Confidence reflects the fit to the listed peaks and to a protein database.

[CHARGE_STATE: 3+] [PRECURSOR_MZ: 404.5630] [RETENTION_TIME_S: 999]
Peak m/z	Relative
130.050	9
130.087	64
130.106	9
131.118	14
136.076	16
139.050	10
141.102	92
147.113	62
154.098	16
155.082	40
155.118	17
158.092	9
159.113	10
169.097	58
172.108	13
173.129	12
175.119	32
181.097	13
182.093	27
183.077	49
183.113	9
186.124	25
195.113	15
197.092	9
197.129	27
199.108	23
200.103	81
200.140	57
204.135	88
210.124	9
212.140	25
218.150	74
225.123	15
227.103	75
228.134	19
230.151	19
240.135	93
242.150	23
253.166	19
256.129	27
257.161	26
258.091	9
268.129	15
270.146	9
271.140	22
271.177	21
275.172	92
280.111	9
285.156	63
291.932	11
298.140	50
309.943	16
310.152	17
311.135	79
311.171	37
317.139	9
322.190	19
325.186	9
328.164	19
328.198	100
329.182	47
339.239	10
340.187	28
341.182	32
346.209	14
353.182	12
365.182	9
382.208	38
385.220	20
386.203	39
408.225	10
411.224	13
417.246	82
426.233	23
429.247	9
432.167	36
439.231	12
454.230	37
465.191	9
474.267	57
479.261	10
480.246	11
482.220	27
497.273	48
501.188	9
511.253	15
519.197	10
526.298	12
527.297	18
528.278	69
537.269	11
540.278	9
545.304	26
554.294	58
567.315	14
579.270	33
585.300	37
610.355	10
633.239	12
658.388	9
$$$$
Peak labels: 147.113 -> y1 +K, 218.150 -> y2 +A, 346.209 -> y3 +Q, 417.246 -> y4 +A, 545.304 -> y5 +Q, 658.388 -> y6 +L, 257.161 -> b2 +[Carbamidomethyl]-AK, 328.198 -> b3 +A, 554.294 -> b5 +PE, 130.087 -> y1-NH3, 200.140 -> y2-H2O, 329.182 -> y3-NH3, 528.278 -> y5-NH3, 240.135 -> b2-NH3, 311.171 -> b3-NH3, 408.225 -> b4-NH3, 537.269 -> b5-NH3, 325.186 -> b6-H2O²⁺, 526.298 -> a5, 271.140 -> AQA internal, 298.140 -> APE internal, 328.164 -> QAQ internal, 340.187 -> PEL internal, 411.224 -> APEL internal, 426.233 -> KAPE internal
Proposed peptides: {"[Carbamidomethyl]-AKAPELQAQAK": "65%", "AKAPE[Carbamidomethyl]LQAQAK": "5%", "anything else": "30%"}

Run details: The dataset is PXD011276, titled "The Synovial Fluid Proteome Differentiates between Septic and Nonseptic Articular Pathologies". Origin (species): Equus caballus. The peptides result from digestion with trypsin. The experiment used Q Exactive as its mass spectrometer.